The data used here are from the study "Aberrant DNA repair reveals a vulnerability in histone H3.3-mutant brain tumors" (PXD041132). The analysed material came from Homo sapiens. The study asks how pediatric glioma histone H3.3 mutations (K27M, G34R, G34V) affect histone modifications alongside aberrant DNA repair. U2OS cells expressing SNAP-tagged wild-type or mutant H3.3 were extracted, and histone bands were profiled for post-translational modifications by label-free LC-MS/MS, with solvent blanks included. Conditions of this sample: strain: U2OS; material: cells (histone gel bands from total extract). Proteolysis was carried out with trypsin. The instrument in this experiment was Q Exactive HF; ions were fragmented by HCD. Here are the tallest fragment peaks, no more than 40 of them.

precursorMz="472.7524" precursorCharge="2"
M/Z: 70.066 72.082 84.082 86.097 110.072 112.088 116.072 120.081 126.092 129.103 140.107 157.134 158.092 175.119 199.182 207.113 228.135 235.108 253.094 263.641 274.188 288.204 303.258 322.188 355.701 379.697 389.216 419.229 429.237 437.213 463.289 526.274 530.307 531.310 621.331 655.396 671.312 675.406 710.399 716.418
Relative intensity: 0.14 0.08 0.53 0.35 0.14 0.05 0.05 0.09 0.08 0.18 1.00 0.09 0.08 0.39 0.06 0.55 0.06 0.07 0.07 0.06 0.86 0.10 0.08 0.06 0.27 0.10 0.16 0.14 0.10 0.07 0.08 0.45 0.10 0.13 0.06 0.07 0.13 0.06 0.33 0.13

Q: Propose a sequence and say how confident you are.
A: SFK[Propionyl]HDVR
Conf.: 90%

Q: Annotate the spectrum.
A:
274.188 y2+
207.113 a2+
526.274 y4+
175.119 y1+
710.399 y5+
355.701 y5++
389.216 y3+
110.072 H immonium
419.229 b3+
671.312 b5+
429.237 y6++
120.081 F immonium
72.082 V immonium
158.092 y1-NH3+
437.213 internal-K[Propionyl]HD
253.094 internal-HD
235.108 b2+
263.641 y4++
322.188 internal-K[Propionyl]H
112.088 R-NH3 immonium